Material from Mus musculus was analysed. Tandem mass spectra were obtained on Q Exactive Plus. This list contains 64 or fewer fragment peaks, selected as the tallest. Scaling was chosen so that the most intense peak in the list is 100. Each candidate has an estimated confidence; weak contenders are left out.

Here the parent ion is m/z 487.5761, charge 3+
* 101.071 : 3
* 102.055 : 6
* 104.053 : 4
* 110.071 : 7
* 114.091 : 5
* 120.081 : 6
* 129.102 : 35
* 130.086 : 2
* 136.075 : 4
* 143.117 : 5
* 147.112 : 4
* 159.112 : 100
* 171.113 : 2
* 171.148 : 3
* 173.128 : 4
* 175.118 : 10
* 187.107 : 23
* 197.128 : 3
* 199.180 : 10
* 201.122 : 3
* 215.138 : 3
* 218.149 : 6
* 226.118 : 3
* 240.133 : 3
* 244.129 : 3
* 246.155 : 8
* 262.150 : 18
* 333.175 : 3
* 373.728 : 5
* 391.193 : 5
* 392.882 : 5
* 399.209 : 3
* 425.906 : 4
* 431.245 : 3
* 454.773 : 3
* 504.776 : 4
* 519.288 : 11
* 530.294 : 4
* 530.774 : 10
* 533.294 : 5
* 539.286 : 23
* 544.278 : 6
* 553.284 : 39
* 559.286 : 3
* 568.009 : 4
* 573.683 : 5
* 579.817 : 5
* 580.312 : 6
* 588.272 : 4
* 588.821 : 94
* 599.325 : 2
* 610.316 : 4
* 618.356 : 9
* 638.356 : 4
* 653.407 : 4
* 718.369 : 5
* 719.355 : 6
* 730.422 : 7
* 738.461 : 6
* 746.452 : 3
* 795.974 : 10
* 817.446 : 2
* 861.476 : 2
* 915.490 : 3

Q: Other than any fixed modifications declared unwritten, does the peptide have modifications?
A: Yes, this peptide has phosphorylation on S4.

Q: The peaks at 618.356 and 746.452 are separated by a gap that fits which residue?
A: The distance between the peaks is 128.096, which fits the residue mass of lysine (K), 128.095.

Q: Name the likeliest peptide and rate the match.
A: SVVS[Phospho]FDKVKESR [0.99]

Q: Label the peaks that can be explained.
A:
159.11	a2
588.82	y10-H3PO4²⁺
187.11	b2
539.29	y9-H3PO4²⁺
262.15	y2
519.29	y4
175.12	y1
618.36	y5
102.06	immonium E
120.08	immonium F
391.19	y3
373.73	y6²⁺
504.78	y8²⁺
638.36	y11-H3PO4²⁺
588.27	y9²⁺
746.45	y6
431.25	y7²⁺
244.13	internal DK
861.48	y7

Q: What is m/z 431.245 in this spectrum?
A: The annotation at m/z 431.245 is y7²⁺, which stands for the last 7 residues (DKVKESR), charge 2+.

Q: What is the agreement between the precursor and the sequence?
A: The calculated m/z equals 487.5763; accordingly, the error equals -0.5 ppm.

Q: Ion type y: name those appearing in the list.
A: y1, y2, y3, y4, y5, y6, y7, y8 and y9.

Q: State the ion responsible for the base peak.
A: It is a2 at m/z 159.112: the first 2 residues (SV), charge 1+, minus CO.